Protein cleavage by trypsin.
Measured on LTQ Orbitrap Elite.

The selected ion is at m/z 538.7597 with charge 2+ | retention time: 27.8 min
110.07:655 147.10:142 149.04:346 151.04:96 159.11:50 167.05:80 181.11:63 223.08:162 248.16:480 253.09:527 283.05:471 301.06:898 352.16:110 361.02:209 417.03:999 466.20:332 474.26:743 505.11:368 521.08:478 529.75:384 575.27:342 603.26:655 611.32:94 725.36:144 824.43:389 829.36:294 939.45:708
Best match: HDVNHPETK, probability 0.99
Mods: none
Calculated mass: 1075.5047 Da
Error: +0.2 ppm
Intensity explained: 57%
Cleavages seen: 6 of 8
Matched peaks: imm. H (110.07), y2 (248.16), b2 (253.09), b3 (352.16), b4 (466.20), y4 (474.26), precursor-H2O++ (529.75), a5 (575.27), b5 (603.26), y5 (611.32), y6 (725.36), y7 (824.43), b7 (829.36), y8 (939.45)